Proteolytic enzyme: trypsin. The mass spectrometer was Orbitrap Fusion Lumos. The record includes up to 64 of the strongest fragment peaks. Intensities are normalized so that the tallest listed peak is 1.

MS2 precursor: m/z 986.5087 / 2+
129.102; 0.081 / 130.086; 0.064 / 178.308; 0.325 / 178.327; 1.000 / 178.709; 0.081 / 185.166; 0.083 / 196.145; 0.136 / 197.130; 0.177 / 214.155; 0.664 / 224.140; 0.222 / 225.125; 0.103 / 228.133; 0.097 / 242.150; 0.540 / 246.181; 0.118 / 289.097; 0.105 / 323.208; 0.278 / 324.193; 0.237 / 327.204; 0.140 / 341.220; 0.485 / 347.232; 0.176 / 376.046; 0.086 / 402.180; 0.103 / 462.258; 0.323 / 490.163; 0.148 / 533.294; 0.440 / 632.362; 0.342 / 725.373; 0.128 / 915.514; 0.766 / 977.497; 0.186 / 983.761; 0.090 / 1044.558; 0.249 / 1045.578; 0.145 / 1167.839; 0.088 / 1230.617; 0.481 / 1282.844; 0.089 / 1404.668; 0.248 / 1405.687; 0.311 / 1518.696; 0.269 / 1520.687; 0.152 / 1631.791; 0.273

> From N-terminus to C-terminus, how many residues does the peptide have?
18 residues long.

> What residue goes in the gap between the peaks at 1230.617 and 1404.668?
The distance between the peaks is 174.051, which fits the residue mass of cysteine (C) with propionamide, 174.046.

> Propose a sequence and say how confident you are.
  QIVLNC(+71.04)GEEPSVVAN(+0.98)TVK (secure, 99%)

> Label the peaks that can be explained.
246.181 = y2 | 347.232 = y3 | 462.258 = y4 | 533.294 = y5 | 632.362 = y6 | 915.514 = y9 | 1044.558 = y10 | 1230.617 = y12 | 1404.668 = y13 | 1631.791 = y15 | 242.150 = b2 | 341.220 = b3 | 129.102 = y1-H2O | 130.086 = y1-NH3 | 224.140 = b2-H2O | 225.125 = b2-NH3 | 323.208 = b3-H2O | 324.193 = b3-NH3 | 725.373 = b6-NH3 | 214.155 = a2 | 977.497 = precursor-H2O^2 | 228.133 = int LN | 289.097 = int NC(+71.04) | 327.204 = int VLN | 402.180 = int LNC(+71.04) | 490.163 = int C(+71.04)GEE

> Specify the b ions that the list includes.
b2 and b3.